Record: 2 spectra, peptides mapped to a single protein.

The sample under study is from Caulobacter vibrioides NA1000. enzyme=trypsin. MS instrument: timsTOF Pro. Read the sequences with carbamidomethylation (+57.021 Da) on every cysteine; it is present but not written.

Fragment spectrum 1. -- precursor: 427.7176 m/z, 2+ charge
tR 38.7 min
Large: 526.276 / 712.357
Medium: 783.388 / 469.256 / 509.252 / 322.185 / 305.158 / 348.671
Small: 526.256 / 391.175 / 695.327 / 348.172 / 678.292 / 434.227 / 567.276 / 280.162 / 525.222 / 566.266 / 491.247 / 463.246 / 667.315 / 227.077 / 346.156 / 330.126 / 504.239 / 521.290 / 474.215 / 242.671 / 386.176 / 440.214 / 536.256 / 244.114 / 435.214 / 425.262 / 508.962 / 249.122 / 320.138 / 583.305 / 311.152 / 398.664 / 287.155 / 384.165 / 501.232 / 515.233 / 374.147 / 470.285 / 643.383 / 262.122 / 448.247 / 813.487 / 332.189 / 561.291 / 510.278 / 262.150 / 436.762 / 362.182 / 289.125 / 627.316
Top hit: AAWGFFR (firm, 99%)
Annotated peaks: 322.185 (y2), 469.256 (y3), 526.276 (y4), 712.357 (y5), 783.388 (y6), 386.176 (b4), 305.158 (y2-NH3), 509.252 (y4-NH3), 695.327 (y5-NH3), 348.172 (y5-NH3^2), 311.152 (b3-H2O), 515.233 (b5-H2O), 391.175 (int(WGF))

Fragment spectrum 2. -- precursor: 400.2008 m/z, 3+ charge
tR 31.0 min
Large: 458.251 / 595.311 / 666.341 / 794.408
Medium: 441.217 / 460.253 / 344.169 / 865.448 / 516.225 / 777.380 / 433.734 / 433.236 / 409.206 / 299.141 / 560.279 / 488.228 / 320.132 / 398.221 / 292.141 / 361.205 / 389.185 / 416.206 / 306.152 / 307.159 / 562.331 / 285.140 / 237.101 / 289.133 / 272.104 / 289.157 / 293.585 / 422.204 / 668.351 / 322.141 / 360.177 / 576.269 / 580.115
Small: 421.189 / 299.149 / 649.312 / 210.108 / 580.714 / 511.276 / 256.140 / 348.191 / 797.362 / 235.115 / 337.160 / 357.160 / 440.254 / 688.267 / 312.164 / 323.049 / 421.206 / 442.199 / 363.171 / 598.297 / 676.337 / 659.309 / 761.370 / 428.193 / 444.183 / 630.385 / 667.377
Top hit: WFAQAHPWR (firm, 99%)
Annotated peaks: 361.205 (y2), 458.251 (y3), 595.311 (y4), 666.341 (y5), 794.408 (y6), 865.448 (y7), 344.169 (y2-NH3), 649.312 (y5-NH3), 777.380 (y6-NH3), 516.225 (b4-NH3), 337.160 (int(QAH))

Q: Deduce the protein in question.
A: N-carbamoylputrescine amidase (CCNA_00212, A0A0H3C689).

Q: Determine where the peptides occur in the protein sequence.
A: WFAQAHPWR (59-67), AAWGFFR (270-276).

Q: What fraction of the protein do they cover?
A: 16/292 residues (5%).